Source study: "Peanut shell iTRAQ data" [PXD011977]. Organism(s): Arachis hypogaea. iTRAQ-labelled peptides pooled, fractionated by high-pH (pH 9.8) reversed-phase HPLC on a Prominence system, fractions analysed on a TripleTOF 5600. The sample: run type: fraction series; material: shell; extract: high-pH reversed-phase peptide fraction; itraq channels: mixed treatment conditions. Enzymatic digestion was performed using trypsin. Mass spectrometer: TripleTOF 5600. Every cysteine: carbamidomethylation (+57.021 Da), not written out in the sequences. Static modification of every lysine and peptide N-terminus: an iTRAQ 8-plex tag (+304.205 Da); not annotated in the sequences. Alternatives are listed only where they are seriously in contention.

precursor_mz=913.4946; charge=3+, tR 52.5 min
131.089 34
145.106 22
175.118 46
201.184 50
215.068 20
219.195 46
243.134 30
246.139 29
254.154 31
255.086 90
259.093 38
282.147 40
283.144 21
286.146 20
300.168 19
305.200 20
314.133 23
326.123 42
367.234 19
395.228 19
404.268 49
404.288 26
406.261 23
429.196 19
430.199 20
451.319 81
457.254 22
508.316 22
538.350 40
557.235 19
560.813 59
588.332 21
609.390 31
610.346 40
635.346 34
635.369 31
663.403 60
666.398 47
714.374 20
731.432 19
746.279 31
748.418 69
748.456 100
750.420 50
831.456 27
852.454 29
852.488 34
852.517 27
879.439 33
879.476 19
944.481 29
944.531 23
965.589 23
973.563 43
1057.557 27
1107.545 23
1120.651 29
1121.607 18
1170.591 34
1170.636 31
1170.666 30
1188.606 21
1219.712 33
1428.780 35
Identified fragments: y1 (451.32), y3 (663.40), y4 (750.42), y5 (879.48), b1 (406.26), b3 (635.37), b4 (748.46), b6 (973.56), b7 (1120.65), b8 (1219.71), b4-NH3 (731.43), ESP internal (314.13)
Peptide call: TTQIPQFVLEAVDIESPDK (99%)
Precursor error: -13.9 ppm; Intensity explained: 24%; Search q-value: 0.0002; Precursor neutral mass: 2737.462 Da; Stretches of unproven order: T2-Q3, P5-Q6, L9-I14, P17-D18